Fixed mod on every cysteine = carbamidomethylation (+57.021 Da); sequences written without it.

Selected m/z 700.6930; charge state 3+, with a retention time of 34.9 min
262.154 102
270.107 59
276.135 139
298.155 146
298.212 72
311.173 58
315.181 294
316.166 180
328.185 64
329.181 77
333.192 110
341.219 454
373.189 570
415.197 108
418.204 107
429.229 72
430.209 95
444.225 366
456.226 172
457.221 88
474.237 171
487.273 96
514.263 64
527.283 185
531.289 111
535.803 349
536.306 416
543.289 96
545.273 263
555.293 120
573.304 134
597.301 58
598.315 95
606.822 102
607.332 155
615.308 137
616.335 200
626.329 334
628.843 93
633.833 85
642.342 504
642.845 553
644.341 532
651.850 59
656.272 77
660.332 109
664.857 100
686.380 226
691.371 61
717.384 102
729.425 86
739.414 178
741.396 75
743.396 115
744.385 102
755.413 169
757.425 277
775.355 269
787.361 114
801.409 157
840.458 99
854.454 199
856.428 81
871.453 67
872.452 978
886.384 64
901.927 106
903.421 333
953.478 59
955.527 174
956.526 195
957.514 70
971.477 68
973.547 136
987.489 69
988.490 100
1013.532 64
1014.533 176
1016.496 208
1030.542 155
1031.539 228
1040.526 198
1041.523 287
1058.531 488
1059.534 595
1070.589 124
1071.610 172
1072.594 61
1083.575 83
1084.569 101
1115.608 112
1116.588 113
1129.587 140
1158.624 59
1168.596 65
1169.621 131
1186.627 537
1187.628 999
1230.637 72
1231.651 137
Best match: ALIPDGMSSVLLQDEINER [90%]
PTMs: none | Molecular formula: C89H150N24O32S | Error: +0.1 ppm | Bond coverage: 8 of 18 | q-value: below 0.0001 | Source protein: Membrane protein (MXAN_6520, Q1CY80) | Measured neutral mass: 2099.057 Da | Residues whose order the peaks leave open: A1-I3, P4-V10, N17-R19
Ion assignments: 298.212 (b3), 418.204 (y3), 514.263 (y4-NH3), 531.289 (y4), 660.332 (y5), 775.355 (y6), 886.384 (y7-NH3), 901.927 (y16^2), 903.421 (y7), 953.478 (b10-H2O), 971.477 (b10), 1016.496 (y8), 1084.569 (b11), 1129.587 (y9)

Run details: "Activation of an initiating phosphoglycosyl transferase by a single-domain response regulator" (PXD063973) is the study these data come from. In terms of species, the sample is from Myxococcus xanthus DK 1622. Sample conditions: strain: DK1622 background; material: cells. Proteins were proteolysed with trypsin. Instrument: Orbitrap Exploris 480, HCD.